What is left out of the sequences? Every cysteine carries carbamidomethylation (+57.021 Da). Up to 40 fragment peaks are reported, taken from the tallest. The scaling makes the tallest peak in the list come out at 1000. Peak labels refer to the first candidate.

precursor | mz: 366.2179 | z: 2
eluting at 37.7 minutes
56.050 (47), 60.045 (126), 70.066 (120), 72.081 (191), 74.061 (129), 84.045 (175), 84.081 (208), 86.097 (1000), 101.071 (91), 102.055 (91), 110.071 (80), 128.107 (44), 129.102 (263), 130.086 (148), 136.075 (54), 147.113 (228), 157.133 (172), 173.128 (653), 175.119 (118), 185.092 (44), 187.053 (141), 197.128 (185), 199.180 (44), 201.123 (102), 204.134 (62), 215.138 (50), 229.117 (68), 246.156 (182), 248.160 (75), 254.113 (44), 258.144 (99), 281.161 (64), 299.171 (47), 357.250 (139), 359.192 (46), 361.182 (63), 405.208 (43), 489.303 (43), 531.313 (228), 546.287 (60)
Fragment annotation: 147.113 y1, 357.250 y3, 531.313 y5, 201.123 b2, 129.102 y1-H2O, 130.086 y1-NH3, 74.061 a1, 173.128 a2, 185.092 internal-SP, 60.045 imm. S, 70.066 imm. P, 72.081 imm. V, 84.081 imm. K-NH3, 86.097 imm. L/I
Putative peptide: TVSSPIK
Match confidence: 75%
Observed mass: 730.421 Da

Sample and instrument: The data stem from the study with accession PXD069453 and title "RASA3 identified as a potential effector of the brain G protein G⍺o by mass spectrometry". Sample: Mus musculus. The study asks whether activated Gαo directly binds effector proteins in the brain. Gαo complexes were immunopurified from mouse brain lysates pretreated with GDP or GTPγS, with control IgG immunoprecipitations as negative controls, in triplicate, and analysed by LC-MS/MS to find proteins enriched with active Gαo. Recorded for this sample: material: whole brain lysate immunoprecipitate; treatment: control IgG IP; extract: gel plug in-gel tryptic digest. Proteolytic enzyme: trypsin. Recorded on Q Exactive Plus.